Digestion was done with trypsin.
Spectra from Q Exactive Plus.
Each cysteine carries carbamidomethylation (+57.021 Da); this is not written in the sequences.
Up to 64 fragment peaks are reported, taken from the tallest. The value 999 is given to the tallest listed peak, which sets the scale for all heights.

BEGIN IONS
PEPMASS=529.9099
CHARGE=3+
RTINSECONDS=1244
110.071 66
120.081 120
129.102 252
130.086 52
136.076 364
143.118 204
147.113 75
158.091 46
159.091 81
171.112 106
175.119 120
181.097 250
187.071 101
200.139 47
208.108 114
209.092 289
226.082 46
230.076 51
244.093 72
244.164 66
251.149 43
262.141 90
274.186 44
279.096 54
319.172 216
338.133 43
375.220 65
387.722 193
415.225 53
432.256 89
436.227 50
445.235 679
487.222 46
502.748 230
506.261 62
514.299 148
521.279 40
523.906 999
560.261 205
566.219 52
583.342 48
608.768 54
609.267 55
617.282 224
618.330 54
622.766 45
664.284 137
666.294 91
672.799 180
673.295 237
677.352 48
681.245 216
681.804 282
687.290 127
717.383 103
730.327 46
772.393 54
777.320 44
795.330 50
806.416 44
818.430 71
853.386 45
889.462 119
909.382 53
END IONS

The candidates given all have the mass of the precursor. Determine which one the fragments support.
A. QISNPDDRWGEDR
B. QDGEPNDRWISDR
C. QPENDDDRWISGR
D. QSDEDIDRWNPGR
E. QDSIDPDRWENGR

Candidate C. Matched b and y fragment ions: 2 for A, 3 for B, 12 for C, 2 for D and 3 for E.

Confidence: 99%
Identified fragments:
- 158.091: y1-NH3
- 159.091: imm. W
- 175.119: y1
- 208.108: b2-H2O
- 209.092: b2-NH3
- 226.082: internal-EN-H2O
- 230.076: internal-ND
- 244.093: internal-EN
- 319.172: y3
- 338.133: b3-NH3
- 387.722: y6++
- 415.225: y4-NH3
- 432.256: y4
- 436.227: y7-H2O++
- 445.235: y7++
- 487.222: y12+++
- 502.748: y8++
- 523.906: parent-H2O+++
- 560.261: y9++
- 566.219: b5-H2O
- 608.768: y10-NH3++
- 609.267: y10-NH3++ iso1
- 617.282: y10++
- 618.330: y5
- 672.799: y11-H2O++
- 673.295: y11-NH3++
- 681.245: b6-H2O
- 681.804: y11++
- 730.327: y12++
- 889.462: y7